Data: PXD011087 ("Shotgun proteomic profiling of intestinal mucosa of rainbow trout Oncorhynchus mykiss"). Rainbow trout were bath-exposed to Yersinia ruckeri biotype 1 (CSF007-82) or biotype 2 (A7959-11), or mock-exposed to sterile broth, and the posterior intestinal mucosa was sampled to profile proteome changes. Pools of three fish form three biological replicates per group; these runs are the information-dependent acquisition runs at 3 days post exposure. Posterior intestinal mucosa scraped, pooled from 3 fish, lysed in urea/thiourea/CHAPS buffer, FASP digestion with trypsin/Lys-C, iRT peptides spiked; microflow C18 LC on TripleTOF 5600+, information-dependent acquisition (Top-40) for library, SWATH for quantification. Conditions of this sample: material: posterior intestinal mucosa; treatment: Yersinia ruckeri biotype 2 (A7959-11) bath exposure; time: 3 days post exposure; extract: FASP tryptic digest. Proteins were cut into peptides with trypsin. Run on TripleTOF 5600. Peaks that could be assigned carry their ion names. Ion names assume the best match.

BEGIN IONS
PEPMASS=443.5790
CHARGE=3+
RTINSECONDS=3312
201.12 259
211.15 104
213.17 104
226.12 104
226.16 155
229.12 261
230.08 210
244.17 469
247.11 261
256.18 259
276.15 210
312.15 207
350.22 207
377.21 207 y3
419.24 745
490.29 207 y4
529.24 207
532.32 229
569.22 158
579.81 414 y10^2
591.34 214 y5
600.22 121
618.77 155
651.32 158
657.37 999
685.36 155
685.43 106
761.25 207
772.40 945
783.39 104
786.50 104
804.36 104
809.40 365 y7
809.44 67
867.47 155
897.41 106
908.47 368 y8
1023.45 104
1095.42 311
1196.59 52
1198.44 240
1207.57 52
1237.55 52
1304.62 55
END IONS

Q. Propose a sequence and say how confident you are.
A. GILHVMSTLTEK (confidence 0.99)

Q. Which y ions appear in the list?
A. y3, y4, y5, y7, y8 and y10.

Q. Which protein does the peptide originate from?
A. Zgc:158868 (zgc:158868, A0A060WUA4), residues 241 to 252.